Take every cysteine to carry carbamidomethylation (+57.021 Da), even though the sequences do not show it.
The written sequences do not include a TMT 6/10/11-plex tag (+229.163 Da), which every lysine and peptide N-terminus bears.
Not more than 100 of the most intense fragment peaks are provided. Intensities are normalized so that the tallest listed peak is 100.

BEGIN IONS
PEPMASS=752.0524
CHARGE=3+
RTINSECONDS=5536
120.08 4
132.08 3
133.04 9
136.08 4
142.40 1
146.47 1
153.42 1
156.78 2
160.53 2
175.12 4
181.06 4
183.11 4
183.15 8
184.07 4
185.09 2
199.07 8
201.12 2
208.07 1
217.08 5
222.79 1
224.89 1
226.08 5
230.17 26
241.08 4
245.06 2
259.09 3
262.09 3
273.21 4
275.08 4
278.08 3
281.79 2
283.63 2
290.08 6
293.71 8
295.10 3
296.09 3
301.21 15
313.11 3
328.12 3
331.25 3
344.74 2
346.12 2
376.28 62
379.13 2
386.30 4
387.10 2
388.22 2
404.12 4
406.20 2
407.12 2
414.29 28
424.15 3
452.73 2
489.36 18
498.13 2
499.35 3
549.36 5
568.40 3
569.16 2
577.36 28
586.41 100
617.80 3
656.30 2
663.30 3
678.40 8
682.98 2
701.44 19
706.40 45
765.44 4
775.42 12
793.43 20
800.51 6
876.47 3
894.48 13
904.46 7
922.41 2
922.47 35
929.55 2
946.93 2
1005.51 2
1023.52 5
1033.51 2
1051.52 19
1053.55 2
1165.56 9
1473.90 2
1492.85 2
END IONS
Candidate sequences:
- ALYESEENCEVDPIK [0.99]
Modified residues: only the fixed ones; Molecular formula: C92[13C]8H158N20[15N]2O34S; Mass error: +5.0 ppm; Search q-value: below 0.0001; Taxon: Mus musculus; Neutral mass: 2253.135 Da; Order not shown by the fragments: none
Peak assignments:
- 133.04: imm(C(cam))
- 136.08: imm(Y)
- 199.07: internal-ES-H2O
- 217.08: internal-ES
- 230.17: whole tag
- 241.08: internal-EE-H2O
- 259.09: internal-EE
- 262.09: internal-CE-CO
- 273.21: a1
- 275.08: internal-NC
- 290.08: internal-CE
- 293.71: y3(2+)
- 301.21: b1
- 328.12: internal-ESE-H2O
- 346.12: internal-ESE
- 376.28: y1
- 386.30: a2
- 404.12: internal-ENC
- 406.20: internal-LYE
- 414.29: b2
- 489.36: y2
- 549.36: a3
- 568.40: y3-H2O
- 577.36: b3
- 586.41: y3
- 678.40: a4
- 701.44: y4
- 706.40: b4
- 765.44: a5
- 775.42: b5-H2O
- 793.43: b5
- 800.51: y5
- 894.48: a6
- 904.46: b6-H2O
- 922.47: b6
- 929.55: y6
- 1023.52: a7
- 1033.51: b7-H2O
- 1051.52: b7
- 1165.56: b8

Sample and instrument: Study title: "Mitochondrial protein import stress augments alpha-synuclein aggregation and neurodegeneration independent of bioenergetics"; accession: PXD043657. The sample is from Mus musculus. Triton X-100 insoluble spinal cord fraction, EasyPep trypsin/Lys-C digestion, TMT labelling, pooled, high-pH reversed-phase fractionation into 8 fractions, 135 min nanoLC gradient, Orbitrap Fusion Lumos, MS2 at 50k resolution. Recorded for this sample: material: spinal cord, Triton X-100 insoluble fraction; extract: 0.5% Triton X-100 insoluble fraction. Digestion was done with trypsin. Data were collected on Orbitrap Fusion Lumos.